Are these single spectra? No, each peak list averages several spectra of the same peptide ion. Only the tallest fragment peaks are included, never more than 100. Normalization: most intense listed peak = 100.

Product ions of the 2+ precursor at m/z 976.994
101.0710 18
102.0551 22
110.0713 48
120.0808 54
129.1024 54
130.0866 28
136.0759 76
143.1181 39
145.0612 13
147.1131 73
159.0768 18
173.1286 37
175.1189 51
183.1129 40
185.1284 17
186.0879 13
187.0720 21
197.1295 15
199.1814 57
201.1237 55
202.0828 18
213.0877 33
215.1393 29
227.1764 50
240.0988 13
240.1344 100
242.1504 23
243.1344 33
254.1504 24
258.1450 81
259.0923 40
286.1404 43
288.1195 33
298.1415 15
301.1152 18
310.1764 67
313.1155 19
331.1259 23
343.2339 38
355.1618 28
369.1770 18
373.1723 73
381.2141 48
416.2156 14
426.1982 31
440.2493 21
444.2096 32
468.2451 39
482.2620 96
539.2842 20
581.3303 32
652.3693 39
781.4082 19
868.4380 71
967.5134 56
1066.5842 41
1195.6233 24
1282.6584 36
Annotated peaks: 147.1131 [y1+] | 310.1764 [y2+] | 381.2141 [y3+] | 482.2620 [y4+] | 581.3303 [y5+] | 652.3693 [y6+] | 781.4082 [y7+] | 868.4380 [y8+] | 967.5134 [y9+] | 1066.5842 [y10+] | 1195.6233 [y11+] | 1282.6584 [y12+] | 201.1237 [b2+] | 258.1450 [b3+] | 129.1024 [y1-H2O+] | 130.0866 [y1-NH3+] | 183.1129 [b2-H2O+] | 240.1344 [b3-H2O+] | 468.2451 [b5-H2O+] | 539.2842 [b6-H2O+] | 173.1286 [a2+] | 145.0612 [SG internal] | 159.0768 [DA-CO internal] | 186.0879 [AN internal] | 187.0720 [DA internal] | 202.0828 [NS internal] | 286.1404 [GLD internal] | 288.1195 [SEA internal] | 301.1152 [DAN internal] | 313.1155 [NSE-H2O internal] | 331.1259 [NSE internal] | 373.1723 [SGLD internal] | 102.0551 [Imm-E] | 136.0759 [Imm-Y]
Hits:
1. ISGLDANSEVVSEAVTAYK, probability 99%
Modifications: none | Elemental formula: C84H137N21O32 | Explained intensity: 66% | Bond coverage: 14 of 18 | Protein: Mannitol-1-phosphate 5-dehydrogenase (mtlD, P09424) | Residues: 361-379 | Order taken from the database: I1-S2, L4-N7

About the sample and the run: Material from Escherichia coli was analysed. Fragmentation was done with HCD.